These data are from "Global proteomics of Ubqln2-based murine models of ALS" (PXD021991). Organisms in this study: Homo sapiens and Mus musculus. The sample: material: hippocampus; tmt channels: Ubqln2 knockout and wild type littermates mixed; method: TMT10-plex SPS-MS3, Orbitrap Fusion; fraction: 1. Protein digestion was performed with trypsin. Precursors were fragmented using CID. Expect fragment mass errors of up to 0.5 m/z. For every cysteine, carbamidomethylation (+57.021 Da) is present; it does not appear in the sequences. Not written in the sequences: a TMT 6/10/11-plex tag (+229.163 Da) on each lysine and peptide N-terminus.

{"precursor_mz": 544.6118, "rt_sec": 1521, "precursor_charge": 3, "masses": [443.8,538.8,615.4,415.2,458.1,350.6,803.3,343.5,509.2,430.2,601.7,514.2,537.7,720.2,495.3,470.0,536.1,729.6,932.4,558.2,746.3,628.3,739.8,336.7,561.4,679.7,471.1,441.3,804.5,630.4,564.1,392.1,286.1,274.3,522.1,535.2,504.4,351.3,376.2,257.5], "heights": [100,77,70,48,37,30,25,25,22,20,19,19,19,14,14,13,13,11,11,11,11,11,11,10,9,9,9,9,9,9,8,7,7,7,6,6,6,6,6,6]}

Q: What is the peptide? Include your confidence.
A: FHGEEGMGQGVVR
Assignment confidence: 0.99
Lower-ranked matches: none

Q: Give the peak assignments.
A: b(6)^2 (443.8), parent-18^3 (538.8), y(6) (615.4), b(5)^2 (415.2), b(4)^2 (350.6), y(8) (803.3), b(7)^2 (509.2), y(4) (430.2), b(9)^2 (601.7), b(2) (514.2), b(8)^2 (537.7), b(12)^2 (729.6), y(9) (932.4), y(5) (558.2), y(7) (746.3), y(12)^2 (628.3), b(11)^2 (679.7), y(8)+i (804.5), b(10)^2 (630.4), b(3)^2 (286.1), y(2) (274.3), b(2)^2 (257.5)

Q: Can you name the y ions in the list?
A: y2, y4, y5, y6, y7, y8, y9 and y12.

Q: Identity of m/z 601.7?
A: For m/z 601.7, the assignment is b(9)^2: the first 9 residues (FHGEEGMGQ), charge 2+.